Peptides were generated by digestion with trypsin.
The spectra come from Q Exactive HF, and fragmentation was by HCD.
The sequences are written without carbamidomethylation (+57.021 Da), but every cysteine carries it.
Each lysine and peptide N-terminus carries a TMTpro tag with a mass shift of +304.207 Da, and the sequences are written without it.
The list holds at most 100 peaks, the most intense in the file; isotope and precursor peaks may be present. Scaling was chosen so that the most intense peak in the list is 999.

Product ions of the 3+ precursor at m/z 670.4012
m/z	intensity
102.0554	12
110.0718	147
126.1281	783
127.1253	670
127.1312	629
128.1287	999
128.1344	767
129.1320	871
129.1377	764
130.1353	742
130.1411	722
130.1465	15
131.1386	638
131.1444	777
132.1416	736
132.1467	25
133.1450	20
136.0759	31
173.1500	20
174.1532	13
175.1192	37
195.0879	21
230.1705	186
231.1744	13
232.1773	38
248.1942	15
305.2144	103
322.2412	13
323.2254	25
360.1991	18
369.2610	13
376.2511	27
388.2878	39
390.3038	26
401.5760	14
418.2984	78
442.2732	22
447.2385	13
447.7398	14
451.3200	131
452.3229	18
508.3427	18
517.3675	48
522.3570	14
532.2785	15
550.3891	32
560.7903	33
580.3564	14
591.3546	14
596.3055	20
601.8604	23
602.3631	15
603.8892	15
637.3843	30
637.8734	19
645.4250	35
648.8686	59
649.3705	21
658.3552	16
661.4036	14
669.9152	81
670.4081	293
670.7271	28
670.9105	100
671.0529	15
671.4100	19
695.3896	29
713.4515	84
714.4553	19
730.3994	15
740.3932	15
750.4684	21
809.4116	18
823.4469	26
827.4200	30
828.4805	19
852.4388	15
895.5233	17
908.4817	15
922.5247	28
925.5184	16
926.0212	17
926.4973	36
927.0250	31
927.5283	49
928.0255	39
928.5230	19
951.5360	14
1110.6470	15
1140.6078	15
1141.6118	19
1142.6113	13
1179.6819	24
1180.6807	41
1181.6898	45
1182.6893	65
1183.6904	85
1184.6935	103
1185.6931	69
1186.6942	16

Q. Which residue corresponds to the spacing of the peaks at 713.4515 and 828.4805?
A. The residue matching the gap of 115.0290 is aspartate (D), residue mass 115.0269.

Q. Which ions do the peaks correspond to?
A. y1 (451.3200); y2 (550.3891); y3 (713.4515); y4 (828.4805); b1++ (369.2610); b5++ (591.3546); b6++ (648.8686); b7++ (730.3994); Imm-E (102.0554); Imm-Y (136.0759); cleaved tag (305.2144); reporter ion (126.1281); reporter ion (127.1253); reporter ion (127.1312); reporter ion (128.1287); reporter ion (128.1344); reporter ion (129.1320); reporter ion (129.1377); reporter ion (130.1353); reporter ion (130.1411); reporter ion (130.1465); reporter ion (131.1386); reporter ion (131.1444); reporter ion (132.1416); reporter ion (132.1467); reporter ion (133.1450); y1 isotope (452.3229); b6++ isotope (649.3705); y3 isotope (714.4553)

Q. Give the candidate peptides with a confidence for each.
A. KVSEEDYVK
Certainty: probable, 90%
Next best: none

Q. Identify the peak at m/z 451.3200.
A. The peak at m/z 451.3200 is y1: the last residue (K), charge 1+.

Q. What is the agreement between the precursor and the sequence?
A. Calculation gives m/z 670.3960, hence an error of +7.7 ppm.

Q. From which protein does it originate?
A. 5-methyltetrahydropteroyltriglutamate--homocysteine methyltransferase 1 (MS1, O50008), residues 457 to 465; it is shared, with other genes numbering 1.

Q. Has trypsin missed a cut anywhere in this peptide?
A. missed=1; after K1.